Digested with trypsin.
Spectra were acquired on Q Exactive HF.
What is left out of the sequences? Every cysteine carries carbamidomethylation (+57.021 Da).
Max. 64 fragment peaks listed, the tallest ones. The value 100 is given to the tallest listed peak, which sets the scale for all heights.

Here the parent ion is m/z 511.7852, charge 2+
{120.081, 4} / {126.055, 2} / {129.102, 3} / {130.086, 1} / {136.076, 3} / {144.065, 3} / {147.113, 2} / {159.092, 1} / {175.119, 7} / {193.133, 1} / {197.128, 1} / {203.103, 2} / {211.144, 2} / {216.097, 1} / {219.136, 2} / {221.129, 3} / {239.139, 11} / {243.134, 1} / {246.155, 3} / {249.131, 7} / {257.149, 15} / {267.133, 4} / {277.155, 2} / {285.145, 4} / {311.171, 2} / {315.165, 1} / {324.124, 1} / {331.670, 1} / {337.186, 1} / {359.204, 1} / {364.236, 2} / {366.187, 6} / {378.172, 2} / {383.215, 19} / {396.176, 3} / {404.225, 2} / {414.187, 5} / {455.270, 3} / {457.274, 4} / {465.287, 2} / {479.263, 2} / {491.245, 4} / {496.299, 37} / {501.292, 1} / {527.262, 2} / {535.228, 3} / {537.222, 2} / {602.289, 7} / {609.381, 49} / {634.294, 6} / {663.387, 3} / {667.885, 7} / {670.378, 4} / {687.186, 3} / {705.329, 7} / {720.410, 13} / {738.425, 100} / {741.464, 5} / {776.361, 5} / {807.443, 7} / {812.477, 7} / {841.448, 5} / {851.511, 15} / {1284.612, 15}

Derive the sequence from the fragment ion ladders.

Precursor (2+) at m/z 511.7852: neutral mass 1021.556 Da.

With water plus a proton (19.018) as the starting point, the y ladder from the C-terminus reads:
y1 175.119: +156.101 = R
y2 246.155: +71.036 = A
y3 383.215: +137.060 = H
y4 496.299: +113.084 = L/I
y5 609.381: +113.082 = L/I
y6 738.425: +129.044 = E
y7 851.511: +113.086 = L/I
Beyond the last y ion, up to the whole peptide (MH+): 171.05 = possibly G + N

Take a proton (1.007) as the start and read the b series from the N-terminus:
b2 285.145: +284.138 = possibly F + H
b3 414.187: +129.042 = E

Reading, N- to C-terminus: <gap 171.05>LELLHAR (unresolved stretches are given as masses). L stands for leucine or isoleucine, which have the same mass.

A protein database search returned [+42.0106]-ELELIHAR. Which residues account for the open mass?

171.05 Da is [+42.0106]-E, whose residues add up to 171.053.
Whole peptide: calculated 1021.556 Da, measured 1021.556.

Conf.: 0.85
Interpreted peaks:
144.065	a_1
175.119	y_1
243.134	internal LE
246.155	y_2
257.149	a_2
267.133	b_2-H2O
285.145	b_2
364.236	internal LIH
366.187	y_3-NH3
383.215	y_3
396.176	b_3-H2O
414.187	b_3
496.299	y_4
609.381	y_5
720.410	y_6-H2O
738.425	y_6
851.511	y_7